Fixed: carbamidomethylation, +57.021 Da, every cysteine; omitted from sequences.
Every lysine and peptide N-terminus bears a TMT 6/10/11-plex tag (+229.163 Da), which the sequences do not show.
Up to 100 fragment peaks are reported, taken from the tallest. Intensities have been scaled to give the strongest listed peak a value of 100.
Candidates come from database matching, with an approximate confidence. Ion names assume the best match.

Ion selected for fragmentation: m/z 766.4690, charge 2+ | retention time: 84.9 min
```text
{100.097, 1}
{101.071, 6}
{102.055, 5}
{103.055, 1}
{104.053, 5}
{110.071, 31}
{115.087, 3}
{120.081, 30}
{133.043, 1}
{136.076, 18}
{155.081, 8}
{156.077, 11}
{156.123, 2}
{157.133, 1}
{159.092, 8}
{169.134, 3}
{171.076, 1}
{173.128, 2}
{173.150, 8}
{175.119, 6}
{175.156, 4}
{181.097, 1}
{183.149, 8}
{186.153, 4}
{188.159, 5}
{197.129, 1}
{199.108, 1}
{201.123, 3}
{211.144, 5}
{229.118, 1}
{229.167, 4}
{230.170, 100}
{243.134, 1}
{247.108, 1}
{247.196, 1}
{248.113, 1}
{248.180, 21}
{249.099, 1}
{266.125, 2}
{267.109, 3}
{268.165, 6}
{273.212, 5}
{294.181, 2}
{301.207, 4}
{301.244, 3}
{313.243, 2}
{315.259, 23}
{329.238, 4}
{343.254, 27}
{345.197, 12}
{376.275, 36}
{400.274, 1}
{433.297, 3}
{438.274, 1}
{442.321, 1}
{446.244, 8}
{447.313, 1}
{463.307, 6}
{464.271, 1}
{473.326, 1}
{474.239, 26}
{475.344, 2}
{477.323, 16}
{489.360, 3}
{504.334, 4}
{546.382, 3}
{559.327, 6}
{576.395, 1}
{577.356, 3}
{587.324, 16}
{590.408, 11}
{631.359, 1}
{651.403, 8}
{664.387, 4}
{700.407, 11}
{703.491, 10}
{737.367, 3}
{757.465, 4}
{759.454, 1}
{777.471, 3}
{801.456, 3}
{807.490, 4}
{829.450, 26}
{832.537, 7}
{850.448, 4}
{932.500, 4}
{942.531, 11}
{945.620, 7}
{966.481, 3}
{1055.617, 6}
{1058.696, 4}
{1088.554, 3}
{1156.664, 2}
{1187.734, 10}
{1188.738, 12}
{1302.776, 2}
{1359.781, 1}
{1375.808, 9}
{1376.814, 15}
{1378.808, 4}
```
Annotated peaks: y1 +K = 376.275; y2 +T = 477.323; y3 +L = 590.408; y4 +I = 703.491; y5 +E = 832.537; y6 +L = 945.620; y7 +I = 1058.696; y8 +E = 1187.734; b1 +D = 345.197; b2 +E = 474.239; b3 +I = 587.324; b4 +L = 700.407; b5 +E = 829.450; b6 +I = 942.531; b7 +L = 1055.617; b8 +T = 1156.664; a2 = 446.244; a3 = 559.327; a5 = 801.456; parent-18(2+) = 757.465; E immonium = 102.055; whole tag = 230.170; y8 13C = 1188.738
Suggested sequence: DEILEILTK (almost certain, 99%)
Modifications: only the fixed ones; Theoretical neutral mass: 1530.9275 Da; Matched intensity: 47%; Precursor neutral mass: 1530.923 Da

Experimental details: Enzymatic digestion was performed using trypsin. Mass spectrometer Q Exactive, fragmentation HCD.